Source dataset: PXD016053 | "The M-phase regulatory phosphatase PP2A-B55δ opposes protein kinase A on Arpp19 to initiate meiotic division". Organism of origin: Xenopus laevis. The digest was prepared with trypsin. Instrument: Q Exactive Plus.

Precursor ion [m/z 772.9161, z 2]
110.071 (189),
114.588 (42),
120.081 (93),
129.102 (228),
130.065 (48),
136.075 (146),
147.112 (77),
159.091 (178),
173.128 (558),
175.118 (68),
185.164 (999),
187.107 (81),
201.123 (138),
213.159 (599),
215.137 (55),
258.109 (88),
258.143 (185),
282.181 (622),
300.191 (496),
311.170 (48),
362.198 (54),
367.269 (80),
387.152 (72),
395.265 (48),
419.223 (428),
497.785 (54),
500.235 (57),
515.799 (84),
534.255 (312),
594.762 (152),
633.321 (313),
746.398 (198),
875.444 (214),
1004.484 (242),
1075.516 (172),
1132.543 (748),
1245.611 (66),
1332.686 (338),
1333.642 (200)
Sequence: LVSIGAEEIVDGNTK (confidence 90%)
Modified residues: none | Chemical formula: C66H113N17O25 | Calculated mass: 1543.8094 Da | Matched intensity: 79% | Bond coverage: 12 of 14
Matched peaks:
a2: 185.164
y11: 1132.543
b3-H2O: 282.181
b2: 213.159
internal SI-CO: 173.128
b3: 300.191
y4: 419.223
y6: 633.321
y5: 534.255
y9: 1004.484
y1-H2O: 129.102
y8: 875.444
y7: 746.398
internal SIG: 258.143
y10: 1075.516
internal SI: 201.123
internal GAE: 258.109
internal VS: 187.107
y1: 147.112
internal GAEE: 387.152
y12: 1245.611
y3: 362.198
b4-H2O: 395.265